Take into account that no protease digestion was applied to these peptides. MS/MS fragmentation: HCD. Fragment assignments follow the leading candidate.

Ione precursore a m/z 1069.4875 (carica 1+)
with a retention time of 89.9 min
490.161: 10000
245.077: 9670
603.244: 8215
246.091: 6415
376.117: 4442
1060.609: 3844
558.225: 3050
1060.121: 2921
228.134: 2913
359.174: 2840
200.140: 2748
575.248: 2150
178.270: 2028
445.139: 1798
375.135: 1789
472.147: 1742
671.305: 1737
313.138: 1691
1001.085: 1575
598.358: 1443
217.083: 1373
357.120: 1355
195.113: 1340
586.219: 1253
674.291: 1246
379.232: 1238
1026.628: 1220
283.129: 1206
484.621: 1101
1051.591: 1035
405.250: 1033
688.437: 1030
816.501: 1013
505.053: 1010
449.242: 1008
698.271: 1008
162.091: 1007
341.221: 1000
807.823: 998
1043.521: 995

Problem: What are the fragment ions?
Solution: 283.13 = y2 +TY; 245.08 = b2 +DE; 376.12 = b3 +M; 490.16 = b4 +N; 603.24 = b5 +I; 449.24 = y4-18; 472.15 = b4-18; 586.22 = b5-17; 217.08 = a2; 575.25 = a5; 200.14 = internal-NI-28; 228.13 = internal-NI; 246.09 = internal-MN; 341.22 = internal-NIL; 357.12 = internal-EMN-18; 359.17 = internal-MNI; 375.14 = internal-EMN

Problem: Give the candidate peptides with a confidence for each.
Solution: DEMNILATY (probable); EDMNLFTLS (outside chance)
More than one sequence is compatible with the scan.

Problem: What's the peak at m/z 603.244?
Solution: That's b5 at m/z 603.244, in other words the first 5 residues (DEMNI), charge 1+.

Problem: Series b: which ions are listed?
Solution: b2, b3, b4 and b5.

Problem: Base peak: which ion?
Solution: mz=490.161; ion=b4; description=the first 4 residues (DEMN), charge 1+